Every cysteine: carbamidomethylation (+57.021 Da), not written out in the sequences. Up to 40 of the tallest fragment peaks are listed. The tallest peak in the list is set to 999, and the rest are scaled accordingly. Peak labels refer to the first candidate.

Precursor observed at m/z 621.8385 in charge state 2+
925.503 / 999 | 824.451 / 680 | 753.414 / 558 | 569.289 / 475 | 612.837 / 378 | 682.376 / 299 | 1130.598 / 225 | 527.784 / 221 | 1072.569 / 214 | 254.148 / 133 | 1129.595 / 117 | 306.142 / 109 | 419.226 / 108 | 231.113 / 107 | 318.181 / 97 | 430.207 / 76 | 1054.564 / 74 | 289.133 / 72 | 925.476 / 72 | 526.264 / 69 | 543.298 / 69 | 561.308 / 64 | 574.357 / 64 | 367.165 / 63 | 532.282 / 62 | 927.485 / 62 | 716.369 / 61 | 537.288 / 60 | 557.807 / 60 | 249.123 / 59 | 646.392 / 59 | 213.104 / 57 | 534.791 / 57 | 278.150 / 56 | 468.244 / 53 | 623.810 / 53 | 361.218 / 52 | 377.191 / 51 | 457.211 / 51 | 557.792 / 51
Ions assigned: 569.29 [y(5)], 682.38 [y(6) +L], 753.41 [y(7) +A], 824.45 [y(8) +A], 925.50 [y(9) +T], 1072.57 [y(10) +F], 1129.60 [y(11) +G], 318.18 [b(3) +IGF], 419.23 [b(4) +T], 561.31 [b(6) +AA], 1054.56 [y(10)-H2O], 527.78 [y(10)-H2O++], 543.30 [b(6)-H2O], 612.84 [precursor-H2O++], 231.11 [int FT-H2O], 249.12 [int FT]
Candidates, best first: {"IGFTAALGTTYK": 0.99}
Modifications: none
Formula: C58H91N13O17
Theoretical neutral mass: 1241.6656 Da
Explained intensity: 72%
Bonds covered: 7 of 11
Protein: Outer membrane protein beta-barrel domain-containing protein (Fjoh_1311, A5FKD0)
Species: Flavobacterium johnsoniae
Precursor neutral mass: 1241.662 Da
Specificity: one end was not made by the enzyme

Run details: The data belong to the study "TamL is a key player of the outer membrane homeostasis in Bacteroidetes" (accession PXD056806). The sample material stems from Flavobacterium johnsoniae. Recorded for this sample: medium: CYE medium. Protein digestion was performed with trypsin. For these measurements the instrument was timsTOF Pro.